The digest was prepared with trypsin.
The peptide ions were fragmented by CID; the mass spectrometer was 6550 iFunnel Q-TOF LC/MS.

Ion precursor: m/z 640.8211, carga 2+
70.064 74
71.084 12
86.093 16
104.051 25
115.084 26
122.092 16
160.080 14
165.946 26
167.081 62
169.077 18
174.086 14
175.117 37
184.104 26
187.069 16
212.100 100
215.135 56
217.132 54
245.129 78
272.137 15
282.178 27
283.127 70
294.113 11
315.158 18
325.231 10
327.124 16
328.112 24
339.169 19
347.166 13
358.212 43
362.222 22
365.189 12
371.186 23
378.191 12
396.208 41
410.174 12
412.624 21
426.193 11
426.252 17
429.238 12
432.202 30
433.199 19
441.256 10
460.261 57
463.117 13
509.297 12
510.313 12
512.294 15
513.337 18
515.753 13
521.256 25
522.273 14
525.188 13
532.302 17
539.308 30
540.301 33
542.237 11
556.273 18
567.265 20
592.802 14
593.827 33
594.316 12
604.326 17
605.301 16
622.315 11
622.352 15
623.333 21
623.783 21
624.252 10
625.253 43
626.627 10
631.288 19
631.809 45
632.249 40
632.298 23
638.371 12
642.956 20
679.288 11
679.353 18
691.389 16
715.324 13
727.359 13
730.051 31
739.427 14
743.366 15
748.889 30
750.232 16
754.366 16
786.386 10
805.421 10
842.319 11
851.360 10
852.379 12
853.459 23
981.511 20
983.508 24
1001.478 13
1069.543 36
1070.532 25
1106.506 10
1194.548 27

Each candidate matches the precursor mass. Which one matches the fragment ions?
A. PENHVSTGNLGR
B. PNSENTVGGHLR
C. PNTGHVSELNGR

PNSENTVGGHLR, labeled B. Matching b and y ions: 2 for A, 8 for B and 5 for C.

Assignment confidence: 0.99
Peaks accounted for:
y1 175.117
y5 539.308
y6 638.371
y7 739.427
y8 853.459
y10 1069.543
b2 212.100
b11 1106.506
y5-NH3 522.273
b4-H2O 410.174
b5-NH3 525.188
b6-H2O 625.253
precursor-H2O^2+ 631.809
precursor-NH3^2+ 632.298
internal GGHL 365.189
imm(P) 70.064